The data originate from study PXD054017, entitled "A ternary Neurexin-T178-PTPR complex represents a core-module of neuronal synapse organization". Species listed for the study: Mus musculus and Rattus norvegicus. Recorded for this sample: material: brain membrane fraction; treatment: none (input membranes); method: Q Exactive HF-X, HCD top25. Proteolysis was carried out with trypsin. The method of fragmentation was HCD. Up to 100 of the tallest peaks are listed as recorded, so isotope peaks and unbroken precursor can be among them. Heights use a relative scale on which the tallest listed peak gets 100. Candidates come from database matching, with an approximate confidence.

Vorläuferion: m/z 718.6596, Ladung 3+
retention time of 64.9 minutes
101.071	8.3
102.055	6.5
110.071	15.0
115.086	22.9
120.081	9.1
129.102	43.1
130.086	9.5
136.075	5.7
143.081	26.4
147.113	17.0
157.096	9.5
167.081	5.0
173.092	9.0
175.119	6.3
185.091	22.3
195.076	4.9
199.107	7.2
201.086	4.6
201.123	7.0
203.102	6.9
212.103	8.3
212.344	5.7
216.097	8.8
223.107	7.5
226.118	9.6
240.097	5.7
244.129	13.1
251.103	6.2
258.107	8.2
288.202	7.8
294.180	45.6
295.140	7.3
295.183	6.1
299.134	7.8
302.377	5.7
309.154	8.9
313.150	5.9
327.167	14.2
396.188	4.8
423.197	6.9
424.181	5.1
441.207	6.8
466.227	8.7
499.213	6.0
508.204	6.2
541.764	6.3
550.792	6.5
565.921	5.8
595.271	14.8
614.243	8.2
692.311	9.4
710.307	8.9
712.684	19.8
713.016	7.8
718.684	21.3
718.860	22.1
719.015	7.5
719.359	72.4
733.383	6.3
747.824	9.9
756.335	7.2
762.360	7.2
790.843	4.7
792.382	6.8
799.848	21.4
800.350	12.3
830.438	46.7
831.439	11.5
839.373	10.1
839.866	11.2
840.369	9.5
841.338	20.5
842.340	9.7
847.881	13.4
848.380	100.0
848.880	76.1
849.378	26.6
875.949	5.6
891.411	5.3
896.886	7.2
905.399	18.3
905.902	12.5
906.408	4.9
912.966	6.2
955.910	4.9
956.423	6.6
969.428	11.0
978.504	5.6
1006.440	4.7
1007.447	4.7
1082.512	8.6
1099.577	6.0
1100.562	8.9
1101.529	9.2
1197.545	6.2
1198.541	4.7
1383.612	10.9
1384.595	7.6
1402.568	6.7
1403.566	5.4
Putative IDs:
1) AATTNPSQGEDLKMDEGN[Deamidated]FK (near certain, 98%)
Modified residues: deamidation on N18
Elemental formula: C89H140N24O36S
Intensity explained: 65%
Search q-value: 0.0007
Source protein: Neural cell adhesion molecule 1 (Ncam1, P13595)
Position in protein: 1010-1029
Organism: Mus musculus
Precursor neutral mass: 2152.957 Da
Residues whose order the peaks leave open: G9-E10, G17-N18
Peak assignments: 101.071 -> immonium Q, 102.055 -> immonium E, 115.086 -> a2+, 120.081 -> immonium F, 129.102 -> y1-H2O+, 130.086 -> y1-NH3+, 143.081 -> b2+, 147.113 -> y1+, 157.096 -> int. PS-CO, 167.081 -> int. PS-H2O, 173.092 -> int. AT, 185.091 -> int. PS, 203.102 -> int. TT, 212.103 -> int. NP, 216.097 -> int. TN, 226.118 -> b3-H2O+, 244.129 -> b3+, 294.180 -> y2+, 295.140 -> int. TNP-H2O, 295.183 -> y2+ iso1, 299.134 -> int. NPS, 313.150 -> int. TNP, 327.167 -> b4-H2O+, 441.207 -> b5-H2O+, 466.227 -> y4+, 499.213 -> int. PSQGE, 541.764 -> y9++, 595.271 -> y5+, 614.243 -> int. PSQGED, 692.311 -> y12++, 710.307 -> y6+, 747.824 -> y13-NH3++, 756.335 -> y13++, 790.843 -> y14-H2O++, 799.848 -> y14++, 800.350 -> y14++ iso1, 839.373 -> y15-H2O++, 839.866 -> y15-H2O++ iso1, 840.369 -> y15-H2O++ iso2, 841.338 -> y7+, 842.340 -> y7+ iso1, 848.380 -> y15++, 848.880 -> y15++ iso1, 849.378 -> y15++ iso2, 896.886 -> y16-NH3++, 905.399 -> y16++, 905.902 -> y16++ iso1, 906.408 -> y16++ iso2, 955.910 -> y17++, 956.423 -> y17++ iso1, 969.428 -> y8+, 1006.440 -> y18++, 1082.512 -> y9+, 1197.545 -> y10+, 1198.541 -> y10+ iso1, 1383.612 -> y12+, 1384.595 -> y12+ iso1